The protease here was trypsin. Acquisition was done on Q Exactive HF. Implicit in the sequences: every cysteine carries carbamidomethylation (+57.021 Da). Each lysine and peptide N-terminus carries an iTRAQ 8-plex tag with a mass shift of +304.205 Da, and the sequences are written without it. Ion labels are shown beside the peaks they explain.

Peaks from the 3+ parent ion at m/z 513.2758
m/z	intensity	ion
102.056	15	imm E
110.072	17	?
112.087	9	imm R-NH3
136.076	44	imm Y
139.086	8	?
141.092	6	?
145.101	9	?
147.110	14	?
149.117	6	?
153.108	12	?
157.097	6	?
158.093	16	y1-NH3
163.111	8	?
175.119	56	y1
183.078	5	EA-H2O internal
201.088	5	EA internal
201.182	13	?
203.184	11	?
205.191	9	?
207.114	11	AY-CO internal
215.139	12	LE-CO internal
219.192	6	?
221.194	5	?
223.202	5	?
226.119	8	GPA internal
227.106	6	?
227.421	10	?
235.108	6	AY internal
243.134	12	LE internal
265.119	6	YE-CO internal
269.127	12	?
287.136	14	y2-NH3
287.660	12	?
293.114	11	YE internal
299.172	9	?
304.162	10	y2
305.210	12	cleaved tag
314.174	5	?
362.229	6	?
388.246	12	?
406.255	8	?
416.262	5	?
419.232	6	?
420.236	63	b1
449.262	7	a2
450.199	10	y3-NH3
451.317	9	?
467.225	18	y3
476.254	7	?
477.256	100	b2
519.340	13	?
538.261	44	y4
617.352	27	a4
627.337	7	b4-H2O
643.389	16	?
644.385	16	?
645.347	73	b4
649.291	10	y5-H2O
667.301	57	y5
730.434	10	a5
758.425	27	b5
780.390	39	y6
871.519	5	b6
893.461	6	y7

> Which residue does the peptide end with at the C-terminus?
R (arginine).

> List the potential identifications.
N[Deamidated]GPALLEAYER, probability 0.99

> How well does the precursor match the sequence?
Calculation gives m/z 513.2770, hence an error of -2.3 ppm.

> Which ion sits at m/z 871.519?
It is b6 at m/z 871.519: the first 6 residues (NGPALL), charge 1+.